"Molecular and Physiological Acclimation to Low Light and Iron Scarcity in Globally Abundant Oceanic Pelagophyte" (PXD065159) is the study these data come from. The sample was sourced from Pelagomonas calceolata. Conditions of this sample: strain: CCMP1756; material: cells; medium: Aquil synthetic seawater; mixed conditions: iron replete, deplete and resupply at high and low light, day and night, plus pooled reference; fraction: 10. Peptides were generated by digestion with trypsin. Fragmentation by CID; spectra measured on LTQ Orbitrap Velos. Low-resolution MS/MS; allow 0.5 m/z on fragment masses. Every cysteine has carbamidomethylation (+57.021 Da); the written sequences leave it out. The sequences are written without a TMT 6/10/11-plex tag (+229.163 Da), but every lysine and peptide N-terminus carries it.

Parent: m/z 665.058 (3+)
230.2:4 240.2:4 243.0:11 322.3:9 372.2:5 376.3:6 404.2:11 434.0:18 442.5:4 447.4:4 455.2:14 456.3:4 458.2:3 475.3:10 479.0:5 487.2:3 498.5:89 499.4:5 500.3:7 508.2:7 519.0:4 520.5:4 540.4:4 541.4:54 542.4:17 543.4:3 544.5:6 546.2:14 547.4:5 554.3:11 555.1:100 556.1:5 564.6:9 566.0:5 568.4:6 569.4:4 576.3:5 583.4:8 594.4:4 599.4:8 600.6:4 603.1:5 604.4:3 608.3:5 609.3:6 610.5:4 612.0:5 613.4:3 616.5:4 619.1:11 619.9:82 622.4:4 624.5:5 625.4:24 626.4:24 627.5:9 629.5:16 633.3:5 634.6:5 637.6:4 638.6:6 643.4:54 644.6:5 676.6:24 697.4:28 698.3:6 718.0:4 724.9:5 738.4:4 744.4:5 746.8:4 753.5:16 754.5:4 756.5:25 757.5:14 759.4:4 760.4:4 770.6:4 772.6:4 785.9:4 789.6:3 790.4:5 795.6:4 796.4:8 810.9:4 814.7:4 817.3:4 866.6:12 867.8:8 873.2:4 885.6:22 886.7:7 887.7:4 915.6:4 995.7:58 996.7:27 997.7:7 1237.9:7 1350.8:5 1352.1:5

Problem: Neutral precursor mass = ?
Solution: 1992.152 Da. Working: subtract the proton mass 1.00728 from the m/z, then multiply by 3.

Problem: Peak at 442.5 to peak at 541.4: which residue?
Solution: They sit 98.9 apart, and that matches valine (V) (residue mass 99.1).

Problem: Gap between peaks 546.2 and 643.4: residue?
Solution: It works out to 97.2, which fits proline (P) (residue mass 97.1).

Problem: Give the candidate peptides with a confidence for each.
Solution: VLVPDLELEIPAATQR
Estimated confidence: 99%

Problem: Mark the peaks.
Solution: 322.3 -> y6++, 404.2 -> y3, 442.5 -> b2, 475.3 -> y4, 498.5 -> b7++, 541.4 -> b3, 542.4 -> b3 isotope, 546.2 -> y5, 547.4 -> y5 isotope, 555.1 -> b8++, 564.6 -> y10++, 619.9 -> b9++, 625.4 -> y6-H2O, 626.4 -> y6-NH3, 627.5 -> y6-NH3 isotope, 638.6 -> b4, 643.4 -> y6, 644.6 -> y6 isotope, 753.5 -> b5, 754.5 -> b5 isotope, 756.5 -> y7, 757.5 -> y7 isotope, 866.6 -> b6, 885.6 -> y8, 886.7 -> y8 isotope, 995.7 -> b7, 996.7 -> b7 isotope, 1237.9 -> b9, 1350.8 -> b10

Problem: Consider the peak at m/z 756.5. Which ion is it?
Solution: The ion y7 accounts for m/z 756.5: the last 7 residues (IPAATQR), charge 1+.

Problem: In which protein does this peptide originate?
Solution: Zinc finger ZPR1-type domain-containing protein (PECAL_3P03180, A0A8J2SEB5), residues 126 to 141; it is shared, with other genes numbering 2.

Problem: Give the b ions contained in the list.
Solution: b2, b3, b4, b5, b6, b7, b8, b9 and b10.

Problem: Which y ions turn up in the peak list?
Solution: y3, y4, y5, y6, y7, y8 and y10.